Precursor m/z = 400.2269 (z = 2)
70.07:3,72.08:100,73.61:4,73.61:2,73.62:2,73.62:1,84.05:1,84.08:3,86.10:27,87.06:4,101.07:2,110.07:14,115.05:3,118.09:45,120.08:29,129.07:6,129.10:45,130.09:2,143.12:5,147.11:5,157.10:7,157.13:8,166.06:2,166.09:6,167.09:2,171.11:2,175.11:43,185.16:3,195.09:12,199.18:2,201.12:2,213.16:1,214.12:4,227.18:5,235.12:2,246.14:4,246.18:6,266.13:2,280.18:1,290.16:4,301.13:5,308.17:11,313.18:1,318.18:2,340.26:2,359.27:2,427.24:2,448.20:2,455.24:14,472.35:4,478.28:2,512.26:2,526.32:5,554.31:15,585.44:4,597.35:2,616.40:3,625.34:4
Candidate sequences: {"HGIFVAGV": "98%"}
Mods: none
Elemental formula: C38H58N10O9
Precursor error: +0.5 ppm
Explained intensity: 71%
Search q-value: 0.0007
Protein: Tight junction protein ZO-1 (NEMVEDRAFT_v1g242549, A7S398)
Residues: 53-60
Specificity: one end was not made by the enzyme
Order not fixed by the main ion series: H1-G2
Labelled peaks: 72.08 = immonium V, 86.10 = immonium L/I, 101.07 = internal-AG-28, 110.07 = immonium H, 118.09 = y1, 120.08 = immonium F, 129.07 = internal-AG, 143.12 = internal-GI-28, 157.10 = y2-18, 167.09 = a2, 171.11 = internal-GI, 175.11 = y2, 195.09 = b2, 246.14 = y3, 280.18 = a3, 290.16 = b3-18, 308.17 = b3, 313.18 = b6(2+), 318.18 = internal-GIF, 427.24 = a4, 455.24 = b4, 554.31 = b5, 597.35 = a6, 625.34 = b6

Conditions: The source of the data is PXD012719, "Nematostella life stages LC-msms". Species of origin: Nematostella vectensis. Digested with trypsin. These are HCD spectra acquired on Q Exactive.